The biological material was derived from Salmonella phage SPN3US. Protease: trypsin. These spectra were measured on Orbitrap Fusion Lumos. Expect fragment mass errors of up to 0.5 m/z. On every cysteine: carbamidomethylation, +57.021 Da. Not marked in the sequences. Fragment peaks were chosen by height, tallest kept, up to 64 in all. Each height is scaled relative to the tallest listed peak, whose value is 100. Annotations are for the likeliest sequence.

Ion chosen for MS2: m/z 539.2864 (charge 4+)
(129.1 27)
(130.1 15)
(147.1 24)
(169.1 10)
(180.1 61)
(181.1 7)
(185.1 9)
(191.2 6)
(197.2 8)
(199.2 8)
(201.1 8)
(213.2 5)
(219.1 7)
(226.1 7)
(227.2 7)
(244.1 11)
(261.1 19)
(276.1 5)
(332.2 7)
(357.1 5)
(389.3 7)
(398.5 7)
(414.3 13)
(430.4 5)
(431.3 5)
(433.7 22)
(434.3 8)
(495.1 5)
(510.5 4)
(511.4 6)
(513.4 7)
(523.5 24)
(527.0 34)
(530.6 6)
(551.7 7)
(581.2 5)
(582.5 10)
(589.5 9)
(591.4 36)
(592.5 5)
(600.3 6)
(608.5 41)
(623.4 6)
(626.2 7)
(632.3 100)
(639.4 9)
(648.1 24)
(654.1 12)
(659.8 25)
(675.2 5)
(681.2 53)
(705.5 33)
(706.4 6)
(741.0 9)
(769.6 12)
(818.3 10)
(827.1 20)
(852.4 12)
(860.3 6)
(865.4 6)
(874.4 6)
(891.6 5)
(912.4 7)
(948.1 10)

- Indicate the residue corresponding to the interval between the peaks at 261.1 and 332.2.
  The gap equals 71.1 and corresponds to alanine (A), which has a residue mass of 71.0.

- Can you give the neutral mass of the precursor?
  Neutral mass = 4 × (m/z − 1.00728) = 2153.116 Da.

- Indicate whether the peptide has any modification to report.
  Yes, specifically oxidation on M2.

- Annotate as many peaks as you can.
  y1-H2O 129.1 | y1 147.1 | b2 261.1 | b3 332.2 | y4 414.3 | y8^2 433.7 | y10^2 527.0 | y11-H2O^2 582.5 | y11^2 591.4 | y17^3 608.5 | y18^3 or b18^3 632.3 | y6 639.4 | y12^2 648.1 | y19^3 681.2 | y13^2 705.5 | y14^2 769.6 | y15^2 827.1 | b8 860.3

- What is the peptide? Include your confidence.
  IM[Oxidation]AGLDKDIEGEARPQPGIK (0.99)

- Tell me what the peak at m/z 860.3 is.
  Identity of m/z 860.3: b8 - the first 8 residues (IMAGLDKD), charge 1+.

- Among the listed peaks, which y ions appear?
  y1, y4, y6, y8, y10, y11, y12, y13, y14, y15, y17 and y19.